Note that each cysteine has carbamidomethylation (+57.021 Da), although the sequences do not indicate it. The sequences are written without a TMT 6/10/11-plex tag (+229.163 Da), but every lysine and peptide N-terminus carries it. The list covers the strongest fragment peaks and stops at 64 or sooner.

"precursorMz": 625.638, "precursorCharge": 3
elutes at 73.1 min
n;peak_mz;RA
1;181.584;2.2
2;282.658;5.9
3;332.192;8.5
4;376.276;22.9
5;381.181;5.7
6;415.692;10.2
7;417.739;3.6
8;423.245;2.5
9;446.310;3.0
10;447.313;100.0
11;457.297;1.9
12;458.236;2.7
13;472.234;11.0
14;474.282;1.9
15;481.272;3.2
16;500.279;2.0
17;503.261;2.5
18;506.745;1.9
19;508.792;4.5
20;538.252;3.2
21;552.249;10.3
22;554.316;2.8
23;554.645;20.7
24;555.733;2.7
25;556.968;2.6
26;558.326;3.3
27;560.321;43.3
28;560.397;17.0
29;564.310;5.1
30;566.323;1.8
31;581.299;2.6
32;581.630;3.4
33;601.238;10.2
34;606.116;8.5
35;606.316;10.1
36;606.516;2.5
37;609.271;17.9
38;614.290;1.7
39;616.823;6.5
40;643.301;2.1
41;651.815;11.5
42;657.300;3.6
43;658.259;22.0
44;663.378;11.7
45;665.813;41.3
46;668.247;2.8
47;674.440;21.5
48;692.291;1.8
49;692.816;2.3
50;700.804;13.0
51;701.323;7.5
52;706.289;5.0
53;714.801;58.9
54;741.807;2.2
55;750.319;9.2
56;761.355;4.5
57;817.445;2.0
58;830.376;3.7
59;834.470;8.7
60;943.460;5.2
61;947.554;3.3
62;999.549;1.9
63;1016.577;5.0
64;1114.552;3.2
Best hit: NHT[+79.9663]VS[+79.9663]LCNIAK
How sure: 0.99
Lower-ranked matches: none
Elemental formula: C68[13C]8H131N19[15N]2O27P2S
Calculated mass: 1873.8928 Da
Bond coverage: 8 of 10
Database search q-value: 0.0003
Protein: Pv-fam-g protein (PF3D7_1455300, Q8IKS5)
Location: 72-82
Species: Plasmodium falciparum
Neutral mass: 1873.892 Da
What each peak is:
282.66  b3-H3PO4++
332.19  b4-H3PO4++
376.28  y1+
381.18  b4++
415.69  b5-H3PO4++
417.74  y5++
447.31  y2+
472.23  b6-H3PO4++
474.28  y6++
481.27  b2+
508.79  y7-H3PO4++
552.25  b7-H3PO4++
558.33  y8-H3PO4++
560.40  y3+
564.31  b3-H3PO4+
601.24  b7++
609.27  b8-H3PO4++
658.26  b8++
663.38  b4-H3PO4+
665.81  b9-H3PO4++
674.44  y4+
706.29  b9-NH3++
714.80  b9++
741.81  b10-NH3++
750.32  b10++
761.36  b4+
817.45  y5-NH3+
830.38  b5-H3PO4+
834.47  y5+
943.46  b6-H3PO4+
947.55  y6+
1016.58  y7-H3PO4+
1114.55  y7+

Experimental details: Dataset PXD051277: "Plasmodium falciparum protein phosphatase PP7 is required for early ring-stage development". Derived from Plasmodium falciparum 3D7. The study examines the role of the calcium-dependent phosphatase PP7 in asexual blood-stage Plasmodium falciparum using a rapamycin-inducible DiCre gene disruption line. Schizonts from vehicle (DMSO) and rapamycin-treated PP7-HA:loxP parasites (five replicates each) were pooled into one TMT10plex set for phosphoproteomics, so each run mixes both conditions. Sample conditions: strain: 3D7 DiCre PP7-HA:loxP; material: schizonts (saponin-lysed parasite pellet); medium: RPMI 1640 with Albumax II in human erythrocytes; extract: SMOAC phosphopeptide enrichment, basic reversed-phase fractionation; tmt channels: vehicle (DMSO) vs rapamycin-induced PP7 disruption, 5 each; fraction: fraction 4. The peptides result from digestion with trypsin. How were the spectra acquired? On Orbitrap Eclipse, using CID.